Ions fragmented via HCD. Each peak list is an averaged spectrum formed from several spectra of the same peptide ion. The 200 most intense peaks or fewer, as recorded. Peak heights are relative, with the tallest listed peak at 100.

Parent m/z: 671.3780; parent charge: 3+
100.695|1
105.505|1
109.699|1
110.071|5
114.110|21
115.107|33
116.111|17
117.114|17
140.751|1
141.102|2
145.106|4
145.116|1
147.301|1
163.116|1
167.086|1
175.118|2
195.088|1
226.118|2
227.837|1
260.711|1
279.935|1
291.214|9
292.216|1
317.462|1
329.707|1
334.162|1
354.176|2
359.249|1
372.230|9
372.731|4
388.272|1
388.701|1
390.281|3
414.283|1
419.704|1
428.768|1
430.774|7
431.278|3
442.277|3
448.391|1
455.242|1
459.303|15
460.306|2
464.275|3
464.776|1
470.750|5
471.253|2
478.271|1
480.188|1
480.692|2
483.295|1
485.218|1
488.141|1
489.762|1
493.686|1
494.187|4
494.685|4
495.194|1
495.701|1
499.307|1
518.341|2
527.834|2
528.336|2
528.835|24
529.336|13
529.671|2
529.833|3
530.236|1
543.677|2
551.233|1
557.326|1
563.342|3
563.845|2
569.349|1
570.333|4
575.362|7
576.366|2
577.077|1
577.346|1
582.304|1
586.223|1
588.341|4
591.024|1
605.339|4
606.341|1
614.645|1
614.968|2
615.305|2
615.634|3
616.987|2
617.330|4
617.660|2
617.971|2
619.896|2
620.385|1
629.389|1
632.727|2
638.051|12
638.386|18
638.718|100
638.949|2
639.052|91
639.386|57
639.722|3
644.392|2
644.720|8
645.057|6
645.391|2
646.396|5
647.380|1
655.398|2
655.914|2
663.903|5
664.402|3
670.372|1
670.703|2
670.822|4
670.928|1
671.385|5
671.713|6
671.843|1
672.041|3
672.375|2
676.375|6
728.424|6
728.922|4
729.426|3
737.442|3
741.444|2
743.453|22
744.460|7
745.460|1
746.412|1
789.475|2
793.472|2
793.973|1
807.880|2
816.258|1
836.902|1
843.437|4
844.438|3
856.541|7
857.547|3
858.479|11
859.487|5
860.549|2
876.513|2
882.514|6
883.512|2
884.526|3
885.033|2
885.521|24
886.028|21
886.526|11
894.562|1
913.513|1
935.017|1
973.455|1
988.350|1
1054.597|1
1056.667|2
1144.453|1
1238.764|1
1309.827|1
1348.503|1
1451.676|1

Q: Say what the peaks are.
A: reporter ion 114.110, reporter ion 115.107, reporter ion 116.111, reporter ion 117.114, intact tag 145.106, y1 291.214, y1 iso1 292.216, a3 414.283, y5^2 430.774, y5^2 iso1 431.278, b3 442.277, y3 459.303, y3 iso1 460.306, y7^2 528.835, y7^2 iso1 529.336, y7^2 iso2 529.833, y8-H3PO4^2 563.342, y8-H3PO4^2 iso1 563.845, y4-H2O 570.333, a4 577.346, y4 588.341, b4 605.339, b4 iso1 606.341, prec-H3PO4^3 638.718, prec-H3PO4^3 iso1 639.052, prec-H3PO4^3 iso2 639.386, prec-H3PO4^3 iso3 639.722, b10-H3PO4^2 663.903, b10-H3PO4^2 iso1 664.402, prec^3 671.385, prec^3 iso1 671.713, prec^3 iso2 672.041, prec^3 iso3 672.375, b5 676.375, b11-H3PO4^2 728.424, b11-H3PO4^2 iso1 728.922, b11-H3PO4^2 iso2 729.426, y12-H3PO4^2 793.472, y12-H3PO4^2 iso1 793.973, b7-H3PO4 858.479, b7-H3PO4 iso1 859.487, y5 860.549, b9-H3PO4 1054.597, y7 1056.667, y9-H3PO4 1238.764

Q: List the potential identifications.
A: [iTRAQ4plex]-PSLYALS[Phospho]PVK[iTRAQ4plex]EPAK[iTRAQ4plex] (99%)

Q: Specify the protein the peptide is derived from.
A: Synaptopodin (Synpo, Q8CC35), residues 799 to 812.

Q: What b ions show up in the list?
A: b3, b4 and b5.

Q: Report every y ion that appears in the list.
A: y1, y3, y4, y5 and y7.